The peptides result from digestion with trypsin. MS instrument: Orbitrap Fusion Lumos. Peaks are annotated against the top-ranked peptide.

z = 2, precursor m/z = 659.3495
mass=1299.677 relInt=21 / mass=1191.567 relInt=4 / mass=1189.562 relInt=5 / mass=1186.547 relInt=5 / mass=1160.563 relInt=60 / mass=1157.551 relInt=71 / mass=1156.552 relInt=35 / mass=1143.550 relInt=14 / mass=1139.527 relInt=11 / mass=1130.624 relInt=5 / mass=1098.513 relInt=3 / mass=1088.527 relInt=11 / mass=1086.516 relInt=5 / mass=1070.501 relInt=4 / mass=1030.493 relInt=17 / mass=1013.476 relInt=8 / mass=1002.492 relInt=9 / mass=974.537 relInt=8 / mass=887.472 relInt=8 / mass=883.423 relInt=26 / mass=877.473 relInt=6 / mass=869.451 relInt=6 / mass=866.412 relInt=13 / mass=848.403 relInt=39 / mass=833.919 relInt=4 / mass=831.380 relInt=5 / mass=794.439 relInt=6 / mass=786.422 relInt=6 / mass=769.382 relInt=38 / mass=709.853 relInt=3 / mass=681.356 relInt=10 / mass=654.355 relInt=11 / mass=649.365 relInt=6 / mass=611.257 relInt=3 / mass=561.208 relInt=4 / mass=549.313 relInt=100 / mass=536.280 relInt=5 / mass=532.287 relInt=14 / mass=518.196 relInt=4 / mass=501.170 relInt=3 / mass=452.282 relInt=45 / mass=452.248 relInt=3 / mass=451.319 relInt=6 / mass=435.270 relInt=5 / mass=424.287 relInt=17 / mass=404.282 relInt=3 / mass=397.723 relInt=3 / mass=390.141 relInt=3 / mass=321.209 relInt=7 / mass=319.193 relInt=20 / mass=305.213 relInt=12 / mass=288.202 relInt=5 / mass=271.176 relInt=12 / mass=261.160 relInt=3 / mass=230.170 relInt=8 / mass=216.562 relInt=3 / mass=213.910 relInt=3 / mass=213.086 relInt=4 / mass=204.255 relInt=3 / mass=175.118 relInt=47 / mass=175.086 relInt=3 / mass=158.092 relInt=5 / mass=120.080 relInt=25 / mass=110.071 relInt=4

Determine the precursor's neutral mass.
1316.684 Da, found by subtracting 1.00728 from the m/z and multiplying the difference by 2.

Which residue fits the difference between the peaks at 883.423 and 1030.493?
The residue matching the gap of 147.070 is phenylalanine (F), residue mass 147.068.

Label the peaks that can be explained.
175.118: y1 +R, 288.202: y2 +L, 435.270: y3 +F, 549.313: y4 +N, 866.412: y6 +W(+15.99)D, 452.282: b1 +(+304.21)-F, 654.355: b2 +W(+15.99), 769.382: b3 +D, 883.423: b4 +N, 1030.493: b5 +F, 158.092: y1-17, 271.176: y2-17, 532.287: y4-17, 848.403: y6-18, 424.287: a1, 1002.492: a5, 261.160: internal FL, 120.080: imm. F, 305.213: whole tag

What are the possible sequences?
#1 (+304.21)-FW(+15.99)DNFLR [very likely, 90%]

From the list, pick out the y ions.
y1, y2, y3, y4 and y6.